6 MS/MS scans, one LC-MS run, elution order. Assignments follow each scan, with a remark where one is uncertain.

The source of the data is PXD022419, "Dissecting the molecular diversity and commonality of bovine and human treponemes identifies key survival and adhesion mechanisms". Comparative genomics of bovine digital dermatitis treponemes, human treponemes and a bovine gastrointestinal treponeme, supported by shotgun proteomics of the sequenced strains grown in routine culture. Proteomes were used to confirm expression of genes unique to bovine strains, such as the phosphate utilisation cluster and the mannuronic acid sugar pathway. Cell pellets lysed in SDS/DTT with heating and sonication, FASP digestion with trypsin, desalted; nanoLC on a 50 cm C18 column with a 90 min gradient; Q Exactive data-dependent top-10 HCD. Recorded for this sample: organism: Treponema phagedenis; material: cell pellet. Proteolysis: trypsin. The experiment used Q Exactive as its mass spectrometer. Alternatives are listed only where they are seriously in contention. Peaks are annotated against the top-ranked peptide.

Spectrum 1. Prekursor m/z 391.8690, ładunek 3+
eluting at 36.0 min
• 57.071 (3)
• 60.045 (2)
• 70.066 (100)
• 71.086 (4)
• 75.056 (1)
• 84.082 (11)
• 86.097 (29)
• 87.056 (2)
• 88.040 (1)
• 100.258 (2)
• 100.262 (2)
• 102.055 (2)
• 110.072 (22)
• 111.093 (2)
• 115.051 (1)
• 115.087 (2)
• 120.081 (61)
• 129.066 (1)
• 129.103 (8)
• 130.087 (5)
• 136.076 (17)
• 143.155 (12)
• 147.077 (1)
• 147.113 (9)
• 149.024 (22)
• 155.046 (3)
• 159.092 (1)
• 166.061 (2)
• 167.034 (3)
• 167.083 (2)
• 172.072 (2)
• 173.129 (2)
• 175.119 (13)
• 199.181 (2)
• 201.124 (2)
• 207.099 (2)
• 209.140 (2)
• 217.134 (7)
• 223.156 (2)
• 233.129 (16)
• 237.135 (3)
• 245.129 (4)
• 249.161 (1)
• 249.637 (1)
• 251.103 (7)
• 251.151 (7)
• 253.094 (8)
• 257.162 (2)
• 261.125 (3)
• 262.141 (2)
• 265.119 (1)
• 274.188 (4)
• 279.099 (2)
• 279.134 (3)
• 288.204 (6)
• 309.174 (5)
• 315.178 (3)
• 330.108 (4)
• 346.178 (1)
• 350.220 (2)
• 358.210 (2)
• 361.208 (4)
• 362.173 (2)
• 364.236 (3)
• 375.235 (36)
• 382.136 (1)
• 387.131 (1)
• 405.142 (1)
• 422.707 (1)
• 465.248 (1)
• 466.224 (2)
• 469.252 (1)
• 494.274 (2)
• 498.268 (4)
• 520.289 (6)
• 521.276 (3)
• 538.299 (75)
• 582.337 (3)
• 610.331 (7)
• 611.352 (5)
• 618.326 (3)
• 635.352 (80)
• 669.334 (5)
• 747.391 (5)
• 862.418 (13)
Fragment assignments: 147.11 (y(1) +K), 262.14 (y(2) +D), 361.21 (y(3) +V), 498.27 (y(4) +H), 249.64 (y(4)^2), 611.35 (y(5) +L), 172.07 (b(2) +GN), 129.10 (y(1)-H2O), 130.09 (y(1)-NH3), 155.05 (b(2)-NH3), 84.08 (immonium K-NH3), 86.10 (immonium L/I), 87.06 (immonium N), 88.04 (immonium D), 110.07 (immonium H), 136.08 (immonium Y)
Potential peptides:
* GNDYLLHVDK, 85%
Chemical formula: C52H80N14O17
Monoisotopic mass: 1172.5826 Da
Share of listed intensity explained: 17%
Observed mass: 1172.585 Da
Order not fixed by the main ion series: G1-N2, D3-L5

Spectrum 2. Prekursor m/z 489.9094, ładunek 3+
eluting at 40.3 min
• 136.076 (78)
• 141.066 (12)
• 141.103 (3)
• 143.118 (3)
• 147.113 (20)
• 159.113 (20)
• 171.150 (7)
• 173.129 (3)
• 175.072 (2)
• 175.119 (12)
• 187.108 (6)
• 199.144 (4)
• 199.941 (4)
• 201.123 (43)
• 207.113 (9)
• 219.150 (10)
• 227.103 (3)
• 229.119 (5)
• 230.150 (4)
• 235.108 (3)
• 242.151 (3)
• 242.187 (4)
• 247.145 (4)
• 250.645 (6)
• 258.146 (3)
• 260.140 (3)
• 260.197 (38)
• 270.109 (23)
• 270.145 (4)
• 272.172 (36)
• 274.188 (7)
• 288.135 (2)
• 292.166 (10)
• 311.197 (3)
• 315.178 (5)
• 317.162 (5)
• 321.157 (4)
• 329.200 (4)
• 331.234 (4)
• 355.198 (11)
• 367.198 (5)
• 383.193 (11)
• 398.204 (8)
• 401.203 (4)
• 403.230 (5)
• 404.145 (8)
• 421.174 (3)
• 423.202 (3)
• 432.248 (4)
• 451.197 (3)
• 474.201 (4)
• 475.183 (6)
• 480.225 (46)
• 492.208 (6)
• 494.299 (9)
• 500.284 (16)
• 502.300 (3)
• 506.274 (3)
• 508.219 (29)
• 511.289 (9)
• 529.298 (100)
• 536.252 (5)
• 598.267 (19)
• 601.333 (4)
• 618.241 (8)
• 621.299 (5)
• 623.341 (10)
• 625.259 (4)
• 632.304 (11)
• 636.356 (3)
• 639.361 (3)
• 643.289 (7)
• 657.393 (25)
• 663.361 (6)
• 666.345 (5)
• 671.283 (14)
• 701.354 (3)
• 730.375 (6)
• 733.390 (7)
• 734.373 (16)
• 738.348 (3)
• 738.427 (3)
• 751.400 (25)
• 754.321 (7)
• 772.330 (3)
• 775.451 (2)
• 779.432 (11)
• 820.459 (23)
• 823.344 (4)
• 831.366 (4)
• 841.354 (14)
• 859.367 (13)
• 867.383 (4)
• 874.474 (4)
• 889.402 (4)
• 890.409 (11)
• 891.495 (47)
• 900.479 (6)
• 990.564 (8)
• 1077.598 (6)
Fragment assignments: 175.12 (y(1) +R), 274.19 (y(2) +V), 403.23 (y(3) +E), 500.28 (y(4) +P), 250.65 (y(4)^2), 601.33 (y(5) +T), 730.38 (y(6) +E), 900.48 (y(8) +GI), 625.26 (b(6)), 738.35 (b(7) +I), 867.38 (b(8) +E), 292.17 (y(5)-H2O^2), 175.07 (a(2))
Potential peptides:
* N[Deamidated]SLDHGIETPEVR, 80%
Observed mass: 1466.706 Da

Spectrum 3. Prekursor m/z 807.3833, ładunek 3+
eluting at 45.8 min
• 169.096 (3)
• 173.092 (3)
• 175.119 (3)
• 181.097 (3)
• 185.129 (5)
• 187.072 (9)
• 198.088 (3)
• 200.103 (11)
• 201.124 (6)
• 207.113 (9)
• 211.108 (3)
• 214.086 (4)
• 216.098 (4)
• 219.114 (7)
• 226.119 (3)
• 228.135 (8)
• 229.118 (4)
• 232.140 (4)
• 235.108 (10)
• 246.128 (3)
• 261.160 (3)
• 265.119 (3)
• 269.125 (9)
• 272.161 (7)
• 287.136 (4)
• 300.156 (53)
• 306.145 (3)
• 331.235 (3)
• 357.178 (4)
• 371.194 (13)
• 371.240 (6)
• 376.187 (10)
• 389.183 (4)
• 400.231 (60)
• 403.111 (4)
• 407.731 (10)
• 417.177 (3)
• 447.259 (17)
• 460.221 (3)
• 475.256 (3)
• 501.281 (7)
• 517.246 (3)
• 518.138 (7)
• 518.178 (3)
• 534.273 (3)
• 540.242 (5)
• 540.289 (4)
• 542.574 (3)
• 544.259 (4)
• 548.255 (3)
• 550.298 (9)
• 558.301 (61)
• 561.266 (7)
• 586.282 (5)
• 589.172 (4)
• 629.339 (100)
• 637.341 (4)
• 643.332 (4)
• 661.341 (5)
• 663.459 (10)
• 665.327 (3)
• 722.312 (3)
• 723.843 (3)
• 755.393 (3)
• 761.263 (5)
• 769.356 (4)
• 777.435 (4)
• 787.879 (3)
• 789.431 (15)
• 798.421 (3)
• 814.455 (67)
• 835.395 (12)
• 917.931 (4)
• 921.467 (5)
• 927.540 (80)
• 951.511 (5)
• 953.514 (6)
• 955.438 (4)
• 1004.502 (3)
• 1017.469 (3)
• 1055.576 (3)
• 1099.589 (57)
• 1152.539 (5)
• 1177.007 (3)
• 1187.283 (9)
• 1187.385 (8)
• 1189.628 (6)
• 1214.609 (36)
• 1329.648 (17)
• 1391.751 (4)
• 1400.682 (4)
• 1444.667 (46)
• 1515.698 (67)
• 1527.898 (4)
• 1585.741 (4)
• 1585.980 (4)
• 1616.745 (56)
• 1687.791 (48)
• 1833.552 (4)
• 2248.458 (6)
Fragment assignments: 175.12 (y(1) +R), 232.14 (y(2) +G), 400.23 (y(4) +PA), 501.28 (y(5) +T), 558.30 (y(6) +G), 629.34 (y(7) +A), 814.46 (y(8) +K[Carbamidomethyl]), 407.73 (y(8)^2), 927.54 (y(9) +I), 1099.59 (y(11) +GD), 550.30 (y(11)^2), 1214.61 (y(12) +D), 1329.65 (y(13) +D), 665.33 (y(13)^2), 1444.67 (y(14) +D), 1515.70 (y(15) +A), 1616.75 (y(16) +T), 1687.79 (y(17) +A), 917.93 (y(18)^2 +F), 187.07 (b(2) +AD), 300.16 (b(3) +I), 371.19 (b(4) +A), 586.28 (b(6) +QS), 540.29 (y(6)-H2O), 835.40 (y(17)-H2O^2), 272.16 (a(3)), 169.10 (PA internal), 173.09 (AT internal), 185.13 (IA internal), 198.09 (QS-H2O internal), 200.10 (AQ internal), 201.12 (DI-CO internal), 207.11 (SF-CO internal), 216.10 (QS internal), 219.11 (FA internal), 226.12 (PAG internal), 229.12 (DI internal), 235.11 (SF internal), 269.13 (AQS-H2O internal), 287.14 (AQS internal), 306.15 (SFA internal), 403.11 (DDDG internal)
Potential peptides:
* ADIAQSFATADDDGDIK[Carbamidomethyl]AGTPAGR, 90%
Chemical formula: C100H158N30O40
Monoisotopic mass: 2419.1252 Da
Share of listed intensity explained: 77%
Protein: Cytoplasmic filament protein A (cfpA, Q9RR47)
Position in protein: 601-624
Observed mass: 2419.128 Da
Order not fixed by the main ion series: A1-D2, Q5-S6, G14-D15, P21-A22

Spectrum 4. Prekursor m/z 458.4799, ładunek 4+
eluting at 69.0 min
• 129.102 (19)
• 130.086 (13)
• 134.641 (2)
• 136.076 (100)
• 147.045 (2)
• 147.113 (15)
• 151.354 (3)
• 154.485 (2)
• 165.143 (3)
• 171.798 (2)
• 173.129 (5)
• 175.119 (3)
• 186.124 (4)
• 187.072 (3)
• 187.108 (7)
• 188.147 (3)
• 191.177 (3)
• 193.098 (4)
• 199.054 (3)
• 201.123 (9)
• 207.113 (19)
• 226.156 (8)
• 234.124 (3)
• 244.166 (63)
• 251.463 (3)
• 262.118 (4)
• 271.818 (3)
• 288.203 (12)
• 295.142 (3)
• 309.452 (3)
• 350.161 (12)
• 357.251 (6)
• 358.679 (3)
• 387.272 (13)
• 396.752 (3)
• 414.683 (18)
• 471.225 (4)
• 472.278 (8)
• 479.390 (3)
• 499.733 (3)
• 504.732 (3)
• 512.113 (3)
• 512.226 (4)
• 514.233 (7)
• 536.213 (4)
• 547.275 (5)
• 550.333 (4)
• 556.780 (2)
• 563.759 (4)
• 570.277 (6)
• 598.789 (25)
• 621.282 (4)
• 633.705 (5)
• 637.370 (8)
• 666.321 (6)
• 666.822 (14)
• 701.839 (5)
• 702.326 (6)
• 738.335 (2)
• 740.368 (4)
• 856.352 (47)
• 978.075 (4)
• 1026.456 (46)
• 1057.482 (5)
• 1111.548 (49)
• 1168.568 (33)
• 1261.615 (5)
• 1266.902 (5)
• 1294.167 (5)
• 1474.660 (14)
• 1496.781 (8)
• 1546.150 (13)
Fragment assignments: 147.11 (y(1) +K), 244.17 (y(2) +P), 357.25 (y(3) +L), 472.28 (y(4) +D), 856.35 (b(8)), 1026.46 (b(10) +LG), 1474.66 (b(14)), 129.10 (y(1)-H2O), 130.09 (y(1)-NH3), 226.16 (y(2)-H2O), 207.11 (a(2)), 136.08 (immonium Y)
Potential peptides:
* AYNVGALELGLGYDLPK + a calcium ion in place of two protons (+37.947 Da) (site open), 40%
Observed mass: 1829.890 Da

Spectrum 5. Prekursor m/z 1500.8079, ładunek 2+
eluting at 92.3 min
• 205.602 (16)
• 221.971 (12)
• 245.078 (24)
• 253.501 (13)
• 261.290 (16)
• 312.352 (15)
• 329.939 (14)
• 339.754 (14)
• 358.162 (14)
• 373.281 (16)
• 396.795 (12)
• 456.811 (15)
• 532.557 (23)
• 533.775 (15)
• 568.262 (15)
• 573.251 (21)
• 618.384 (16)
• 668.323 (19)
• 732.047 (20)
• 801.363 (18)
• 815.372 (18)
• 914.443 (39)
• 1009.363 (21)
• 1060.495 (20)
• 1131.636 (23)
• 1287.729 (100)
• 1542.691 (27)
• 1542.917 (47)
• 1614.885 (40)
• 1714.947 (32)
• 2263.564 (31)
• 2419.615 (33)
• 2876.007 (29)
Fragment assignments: 373.28 (y(3) +LLK), 618.38 (y(6) +SAS), 1131.64 (y(11)), 1287.73 (y(13) +GV), 1614.89 (y(16) +NNV), 815.37 (b(7)), 914.44 (b(8) +V), 668.32 (b(6)-H2O), 358.16 (LDE internal)
Potential peptides:
* LSEQLDEVVSSVVNNVGVNLNTASASLLK selected as M+1, 90%
Chemical formula: C128H219N35O47
Monoisotopic mass: 2998.5823 Da
Share of listed intensity explained: 36%
Protein: RNA-binding transcriptional accessory protein (FUT82_00330, A0A0B7GXM5)
Position in protein: 480-508
Observed mass: 2999.601 Da (M+1 peak)
Order not fixed by the main ion series: L1-E7, V9-V13, N14-V16, G17-V18, N19-A23, S24-S26, L27-K29

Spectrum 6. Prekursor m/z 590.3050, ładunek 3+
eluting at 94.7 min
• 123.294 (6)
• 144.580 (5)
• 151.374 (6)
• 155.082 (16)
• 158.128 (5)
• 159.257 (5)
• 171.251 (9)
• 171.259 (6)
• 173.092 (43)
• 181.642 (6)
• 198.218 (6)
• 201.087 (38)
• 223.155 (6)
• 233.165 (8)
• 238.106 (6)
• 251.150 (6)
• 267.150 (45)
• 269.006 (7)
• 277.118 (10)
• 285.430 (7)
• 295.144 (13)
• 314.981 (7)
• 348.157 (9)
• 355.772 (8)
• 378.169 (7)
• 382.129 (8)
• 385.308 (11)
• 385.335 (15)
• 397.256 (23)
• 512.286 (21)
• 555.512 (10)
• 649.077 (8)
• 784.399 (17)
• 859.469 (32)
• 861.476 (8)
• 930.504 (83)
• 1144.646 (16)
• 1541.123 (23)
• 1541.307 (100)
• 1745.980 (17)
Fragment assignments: 397.26 (y(3) +HLK), 512.29 (y(4) +D), 859.47 (y(7) +SFL), 930.50 (y(8) +A), 1144.65 (y(10) +TI), 784.40 (y(13)^2 +FFE), 201.09 (b(2) +AE), 348.16 (b(3) +F), 173.09 (a(2)), 223.16 (HL-CO internal), 251.15 (HL internal), 267.15 (FF-CO internal), 277.12 (EF internal), 295.14 (FF internal), 378.17 (FET internal)
Potential peptides:
* AEFFETIASFLDHLK selected as M+1, 99%
Chemical formula: C84H122N18O24
Monoisotopic mass: 1766.8879 Da
Share of listed intensity explained: 54%
Protein: Hexokinase (FUT82_04650, A0A0B7GQK8)
Position in protein: 114-128
Observed mass: 1767.893 Da (M+1 peak)
Order not fixed by the main ion series: A1-E2, F4-E5, T6-I7, S9-L11, H13-K15